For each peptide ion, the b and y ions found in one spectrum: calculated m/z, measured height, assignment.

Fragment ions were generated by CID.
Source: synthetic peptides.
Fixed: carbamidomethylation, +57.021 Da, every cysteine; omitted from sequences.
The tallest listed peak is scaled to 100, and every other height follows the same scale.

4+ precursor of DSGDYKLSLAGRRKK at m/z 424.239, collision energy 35
138.108	1	y2++
144.441	1	y3+++
147.113	1	y1
196.475	1	y4+++
203.066	5	b2
215.482	1	y5+++
216.158	1	y3++
239.161	1	y6+++
260.088	1	b3
275.208	1	y2
276.856	1	y7+++
294.209	1	y4++
305.866	1	y8+++
333.640	1	b6++
375.115	4	b4
431.309	1	y3
433.698	1	b8++
458.296	9	y8++
473.916	1	b13+++
497.963	100	y13+++
514.838	5	y9++
516.615	3	b14+++
554.269	2	b11++
578.885	1	y10++
587.410	1	y4
632.320	1	b12++
644.431	1	y5
660.417	1	y11++
666.273	1	b6
710.371	1	b13++
715.469	1	y6
746.441	1	y13++
774.418	1	b14++
779.357	1	b7
866.389	1	b8

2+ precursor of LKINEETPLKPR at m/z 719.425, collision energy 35
242.186	12	b2
272.172	26	y2
355.270	27	b3
356.229	4	y6++
364.203	2	b6++
400.267	14	y3
420.751	7	y7++
463.253	6	b8++
469.313	5	b4
485.272	12	y8++
513.351	11	y4
542.293	21	y9++
598.356	15	b5
598.835	100	y10++
610.404	75	y5
632.369	19	b11++
662.883	39	y11++
727.398	5	b6
828.446	26	b7
840.494	52	y7
925.499	6	b8
969.536	34	y8
1038.583	14	b9
1083.579	73	y9
1166.678	43	b10
1196.663	57	y10
1263.731	26	b11

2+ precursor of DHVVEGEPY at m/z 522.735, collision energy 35
182.081	1	y1
226.119	1	b4++
253.093	1	b2
279.134	81	y2
352.162	1	b3
408.177	1	y3
432.198	8	b8++
451.230	6	b4
465.198	2	y4
465.222	2	y8++
580.273	5	b5
594.241	4	y5
637.294	1	b6
693.309	1	y6
766.337	100	b7
792.377	1	y7
863.389	1	b8

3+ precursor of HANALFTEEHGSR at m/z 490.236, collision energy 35
162.077	2	b3++
175.119	5	y1
209.103	33	b2
228.619	33	y4++
254.137	5	b5++
262.151	6	y2
293.141	15	y5++
319.172	61	y3
323.146	4	b3
327.672	5	b6++
357.662	6	y6++
378.195	16	b7++
394.183	32	b4
408.186	46	y7++
442.717	1	b8++
456.231	82	y4
481.720	36	y8++
507.238	71	b9++
507.267	71	b5
538.262	20	y9++
573.781	24	y10++
575.767	34	b10++
585.274	55	y5
604.278	8	b11++
630.802	100	y11++
647.794	8	b12++
654.336	54	b6
666.321	61	y12++
714.317	43	y6
755.383	11	b7
815.364	47	y7
884.426	17	b8
962.433	31	y8
1013.469	18	b9
1075.517	3	y9
1146.554	1	y10

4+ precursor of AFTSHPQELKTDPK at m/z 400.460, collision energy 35
147.113	1	y1
219.113	14	b2
244.166	93	y2
272.629	1	b5++
320.160	1	b3
320.178	1	y8+++
321.156	1	b6++
351.213	4	y6++
352.529	3	y9+++
385.185	1	b7++
415.735	1	y7++
427.226	2	y11+++
449.706	2	b8++
452.558	100	b12+++
460.909	67	y12+++
506.248	1	b9++
509.932	5	y13+++
528.290	1	y9++
544.251	1	b5
570.296	12	b10++
588.335	1	y5
596.820	1	y10++
678.333	1	b12++
701.419	1	y6
769.363	1	b7
958.520	1	y8

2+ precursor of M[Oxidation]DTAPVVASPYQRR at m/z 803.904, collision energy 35
263.070	1	b2
331.220	1	y2
364.117	1	b3
435.154	1	b4
439.236	1	y7++
459.279	1	y3
488.770	1	y8++
532.207	1	b5
538.304	1	y9++
586.830	5	y10++
622.342	4	y4
622.349	4	y11++
631.276	1	b6
672.873	100	y12++
719.395	2	y5
730.386	4	y13++
806.427	1	y6
877.464	1	y7
888.413	1	b9
976.532	1	y8
985.466	1	b10
1075.601	1	y9
1172.653	1	y10
1243.691	1	y11
1276.588	1	b12
1432.689	1	b13
1459.765	1	y13

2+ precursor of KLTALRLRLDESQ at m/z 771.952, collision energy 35
234.108	1	y2
242.186	1	b2
342.232	1	b6++
343.234	1	b3
363.151	1	y3
374.185	1	y6++
414.271	1	b4
476.824	5	b8++
478.178	2	y4
508.778	1	y8++
527.355	3	b5
533.366	3	b9++
565.320	1	y9++
590.880	100	b10++
591.262	100	y5
651.362	4	y11++
655.401	23	b11++
683.456	4	b6
698.917	23	b12++
707.904	24	y12++
747.363	3	y6
796.540	1	b7
860.447	5	y7
952.641	2	b8
1016.548	1	y8
1065.725	1	b9
1129.632	1	y9
1180.752	1	b10
1200.670	1	y10
1301.717	1	y11
1309.795	1	b11
1396.827	2	b12
1414.801	1	y12

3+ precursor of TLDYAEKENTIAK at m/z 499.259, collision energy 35
147.113	1	y1
166.121	1	y3++
215.139	87	b2
218.150	4	y2
330.166	23	b3
331.234	6	y3
338.187	1	y6++
402.235	11	y7++
411.206	3	b7++
432.282	6	y4
466.756	15	y8++
475.727	9	b8++
493.229	4	b4
502.275	2	y9++
532.748	3	b9++
546.325	10	y5
564.266	3	b5
583.806	87	y10++
639.814	8	b11++
675.333	15	b12++
675.367	15	y6
693.309	3	b6
697.862	100	y12++
803.462	4	y7
821.404	1	b7
932.505	2	y8
950.447	1	b8
1003.542	1	y9
1064.490	1	b9
1165.537	1	b10
1166.605	1	y10
1278.621	1	b11

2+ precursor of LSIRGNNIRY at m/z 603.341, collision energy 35
182.081	6	y1
201.123	3	b2
314.207	1	b3
321.190	18	b6++
338.182	6	y2
340.180	2	y5++
368.690	1	y6++
378.212	4	b7++
434.754	4	b8++
446.741	5	y7++
451.266	7	y3
470.309	17	b4
503.283	18	y8++
512.804	100	b9++
527.330	4	b5
546.799	6	y9++
565.309	9	y4
641.373	5	b6
679.352	5	y5
736.374	50	y6
755.416	23	b7
868.500	27	b8
892.475	1	y7
1005.559	1	y8
1024.601	7	b9
1092.591	1	y9

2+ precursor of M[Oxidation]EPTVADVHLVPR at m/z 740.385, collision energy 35
272.172	19	y2
277.085	3	b2
371.240	15	y3
374.138	1	b3
453.761	1	y8++
475.186	2	b4
484.324	13	y4
498.726	2	b9++
503.296	2	y9++
553.819	1	y10++
555.268	2	b10++
574.254	8	b5
602.346	100	y11++
621.383	19	y5
645.291	6	b6
653.329	5	b12++
720.452	16	y6
760.318	6	b7
835.478	16	y7
859.387	7	b8
906.516	32	y8
996.445	6	b9
1005.584	9	y9
1106.632	4	y10
1109.530	15	b10
1203.684	32	y11
1208.598	30	b11
1305.651	1	b12
1332.727	4	y12